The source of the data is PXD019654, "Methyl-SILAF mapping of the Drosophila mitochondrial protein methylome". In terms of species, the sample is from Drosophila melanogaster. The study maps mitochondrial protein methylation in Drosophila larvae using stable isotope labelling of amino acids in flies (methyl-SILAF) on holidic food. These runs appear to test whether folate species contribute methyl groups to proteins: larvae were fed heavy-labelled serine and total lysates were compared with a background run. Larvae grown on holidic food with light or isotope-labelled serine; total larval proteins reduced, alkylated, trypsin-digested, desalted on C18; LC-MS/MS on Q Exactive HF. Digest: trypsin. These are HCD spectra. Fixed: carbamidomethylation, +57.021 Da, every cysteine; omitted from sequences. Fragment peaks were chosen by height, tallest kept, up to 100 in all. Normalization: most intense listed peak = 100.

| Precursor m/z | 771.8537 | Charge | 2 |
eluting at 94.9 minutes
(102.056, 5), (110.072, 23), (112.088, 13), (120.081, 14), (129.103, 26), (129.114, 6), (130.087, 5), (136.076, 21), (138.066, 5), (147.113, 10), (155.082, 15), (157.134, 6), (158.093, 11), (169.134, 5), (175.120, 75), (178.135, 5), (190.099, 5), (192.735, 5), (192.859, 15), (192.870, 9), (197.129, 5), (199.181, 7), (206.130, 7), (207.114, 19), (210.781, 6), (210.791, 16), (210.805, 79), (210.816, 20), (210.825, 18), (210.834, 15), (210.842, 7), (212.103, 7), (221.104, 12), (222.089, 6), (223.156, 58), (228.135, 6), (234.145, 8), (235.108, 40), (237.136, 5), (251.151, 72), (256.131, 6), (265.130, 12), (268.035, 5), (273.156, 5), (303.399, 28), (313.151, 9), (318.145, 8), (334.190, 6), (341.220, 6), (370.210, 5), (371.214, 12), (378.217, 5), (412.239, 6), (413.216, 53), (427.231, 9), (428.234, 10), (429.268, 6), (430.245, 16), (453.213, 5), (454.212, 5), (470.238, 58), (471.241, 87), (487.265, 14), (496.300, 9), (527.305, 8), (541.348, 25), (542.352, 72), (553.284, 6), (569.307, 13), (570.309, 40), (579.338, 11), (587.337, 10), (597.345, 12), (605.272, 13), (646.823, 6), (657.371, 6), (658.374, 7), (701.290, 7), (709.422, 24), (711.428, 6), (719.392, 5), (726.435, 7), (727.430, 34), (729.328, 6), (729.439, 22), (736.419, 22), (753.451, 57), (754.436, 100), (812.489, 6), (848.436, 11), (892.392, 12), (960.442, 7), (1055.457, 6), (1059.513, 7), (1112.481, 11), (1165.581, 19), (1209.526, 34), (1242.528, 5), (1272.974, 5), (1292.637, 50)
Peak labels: 147.11 y_1 +K, 234.15 y_2 +S, 729.33 y_6, 892.39 y_7 +Y, 1055.46 y_8 +Y, 1112.48 y_9 +G, 1209.53 y_10 +P, 605.27 y_10 2+, 235.11 b_2 +YA, 129.10 y_1-H2O, 130.09 y_1-NH3, 413.22 b_4-H2O, 470.24 b_5-H2O, 207.11 a_2, 136.08 immonium Y
Best match: YAVPGYYMNSYSK - very high
Molecular formula: C72H99N15O21S; Intensity explained: 18%; Bonds covered: 8 of 12; Protein: Putative hydroxypyruvate isomerase (Gip, P36951); Species: Drosophila melanogaster; Measured neutral mass: 1541.693 Da